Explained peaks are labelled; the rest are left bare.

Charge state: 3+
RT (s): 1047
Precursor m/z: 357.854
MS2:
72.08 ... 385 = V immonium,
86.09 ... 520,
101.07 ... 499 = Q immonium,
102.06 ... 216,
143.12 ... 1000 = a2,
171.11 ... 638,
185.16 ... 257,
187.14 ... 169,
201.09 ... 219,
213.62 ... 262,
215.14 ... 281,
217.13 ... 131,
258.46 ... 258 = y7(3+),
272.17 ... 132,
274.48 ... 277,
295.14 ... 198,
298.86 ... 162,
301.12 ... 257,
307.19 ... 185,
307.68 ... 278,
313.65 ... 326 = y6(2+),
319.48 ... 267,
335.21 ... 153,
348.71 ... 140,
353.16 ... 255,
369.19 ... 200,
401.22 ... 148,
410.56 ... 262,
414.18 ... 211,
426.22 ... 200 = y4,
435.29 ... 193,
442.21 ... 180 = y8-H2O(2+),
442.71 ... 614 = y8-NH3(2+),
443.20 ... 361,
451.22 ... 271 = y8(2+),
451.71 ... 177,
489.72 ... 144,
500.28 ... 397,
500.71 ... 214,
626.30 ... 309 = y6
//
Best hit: AVQFAEHGGR (medium)
Precursor neutral mass: 1070.540 Da

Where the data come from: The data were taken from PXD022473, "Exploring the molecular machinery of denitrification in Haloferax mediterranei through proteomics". Derived from Haloferax mediterranei ATCC 33500. The study characterises the membrane proteome of the haloarchaeon Haloferax mediterranei grown anaerobically with nitrate (denitrifying conditions). Membranes were solubilised with Triton X-100 into micelles, which were enriched for denitrification enzymes by two anion-exchange chromatography steps, and the crude extract and eluates were analysed by LC-MS/MS. Recorded for this sample: strain: R-4 (ATCC 33500); material: membrane fraction (detergent micelles); genotype: wild type; treatment: anaerobic with 50 mM nitrate (denitrifying); time: 6 days anaerobic incubation; medium: 20% salt water with 0.5% yeast extract; extract: Triton X-100 solubilised membrane proteins; method: reversed-phase peptide LC, positive ESI QTOF, Auto MS/MS. Proteolytic enzyme: trypsin. Fragmented by CID.